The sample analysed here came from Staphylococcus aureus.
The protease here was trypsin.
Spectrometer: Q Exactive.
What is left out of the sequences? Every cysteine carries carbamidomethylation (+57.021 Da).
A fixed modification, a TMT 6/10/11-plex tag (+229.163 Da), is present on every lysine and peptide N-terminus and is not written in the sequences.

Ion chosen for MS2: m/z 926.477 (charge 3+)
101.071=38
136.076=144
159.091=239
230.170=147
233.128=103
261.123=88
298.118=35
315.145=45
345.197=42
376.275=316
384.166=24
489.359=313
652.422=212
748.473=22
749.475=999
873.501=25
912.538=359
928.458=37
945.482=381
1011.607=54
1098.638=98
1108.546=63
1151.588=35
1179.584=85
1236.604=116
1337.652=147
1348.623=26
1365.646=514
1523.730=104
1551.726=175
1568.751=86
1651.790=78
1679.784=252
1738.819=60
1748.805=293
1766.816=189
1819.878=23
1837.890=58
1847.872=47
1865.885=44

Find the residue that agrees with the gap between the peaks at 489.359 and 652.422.
The distance between the peaks is 163.063, which fits the residue mass of tyrosine (Y), 163.063.

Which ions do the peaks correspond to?
376.275 is y1 +K | 489.359 is y2 +L | 652.422 is y3 +Y | 749.475 is y4 +P | 912.538 is y5 +Y | 1011.607 is y6 +V | 1098.638 is y7 +S | 345.197 is b1 +D | 945.482 is b6 | 1108.546 is b7 +Y | 1179.584 is b8 +A | 1236.604 is b9 +G | 1365.646 is b10 +E | 1551.726 is b11 +W | 1679.784 is b12 +Q | 1766.816 is b13 +S | 1865.885 is b14 +V | 928.458 is b6-17 | 1348.623 is b10-17 | 1748.805 is b13-18 | 1847.872 is b14-18 | 1151.588 is a8 | 1337.652 is a10 | 1523.730 is a11 | 1651.790 is a12 | 1738.819 is a13 | 1837.890 is a14 | 233.128 is internal-YP-28 | 261.123 is internal-YP | 315.145 is internal-WQ | 101.071 is immonium Q | 136.076 is immonium Y | 159.091 is immonium W | 230.170 is intact tag

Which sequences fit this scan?
#1 DRELSDYAGEWQSVYPYLK	secure, 99%

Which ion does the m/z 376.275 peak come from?
The peak at m/z 376.275 is assigned to y1, which represents the last residue (K), charge 1+.

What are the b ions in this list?
b1, b6, b7, b8, b9, b10, b11, b12, b13 and b14.